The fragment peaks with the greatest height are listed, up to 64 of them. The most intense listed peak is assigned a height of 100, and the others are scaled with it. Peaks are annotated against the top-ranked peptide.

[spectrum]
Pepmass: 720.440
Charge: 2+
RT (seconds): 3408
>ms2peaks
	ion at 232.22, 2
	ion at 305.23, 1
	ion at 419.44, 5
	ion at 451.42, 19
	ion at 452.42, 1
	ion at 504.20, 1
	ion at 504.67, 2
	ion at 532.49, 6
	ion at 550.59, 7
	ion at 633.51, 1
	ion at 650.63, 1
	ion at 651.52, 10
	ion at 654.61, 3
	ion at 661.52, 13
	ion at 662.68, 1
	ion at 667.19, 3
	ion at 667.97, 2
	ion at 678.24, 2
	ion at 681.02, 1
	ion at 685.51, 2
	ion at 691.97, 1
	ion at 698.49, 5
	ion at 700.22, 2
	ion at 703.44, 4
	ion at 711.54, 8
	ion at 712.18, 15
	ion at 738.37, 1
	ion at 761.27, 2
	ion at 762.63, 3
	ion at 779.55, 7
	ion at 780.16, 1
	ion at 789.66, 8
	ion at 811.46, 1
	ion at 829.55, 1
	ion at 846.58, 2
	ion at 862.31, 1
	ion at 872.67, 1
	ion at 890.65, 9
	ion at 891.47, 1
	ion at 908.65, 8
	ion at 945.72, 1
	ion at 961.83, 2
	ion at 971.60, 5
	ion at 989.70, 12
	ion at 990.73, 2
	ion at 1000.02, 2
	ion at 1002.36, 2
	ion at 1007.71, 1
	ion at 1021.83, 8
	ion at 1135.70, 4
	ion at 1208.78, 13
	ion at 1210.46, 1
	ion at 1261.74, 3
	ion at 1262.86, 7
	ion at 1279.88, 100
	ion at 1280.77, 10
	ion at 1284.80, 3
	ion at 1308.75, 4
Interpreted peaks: y1 = 451.42; b3 = 661.52; b6 = 989.70; y3 = 651.52; b5 = 890.65; p-H2O++ = 711.54; b4 = 789.66; y5 = 908.65; y6 = 1021.83; y2 = 550.59; y4 = 779.55; b1 = 419.44; b6-H2O = 971.60; y4-NH3 = 762.63; b6 iso1 = 990.73; y1 iso1 = 452.42; b5 iso1 = 891.47; b3 iso1 = 662.68
Suggested sequence: [+304.2071]-NLEQTVK[+304.2071] (99%)
Formula: C51[13C]14H112N12[15N]4O19; Explained intensity: 36%; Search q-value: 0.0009; Measured neutral mass: 1438.865 Da; Residues whose order the peaks leave open: none

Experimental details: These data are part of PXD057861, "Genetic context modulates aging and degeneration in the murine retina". The sample was prepared from Mus musculus. Sample conditions: material: retina; mixed conditions: nine mouse strains at 4, 12 and 18 months, both sexes, plus pooled carrier channel. Proteolysis was carried out with trypsin. The mass spectrometer used was Orbitrap Eclipse, with CID as the fragmentation method. Fragment m/z values are accurate only to about 0.5.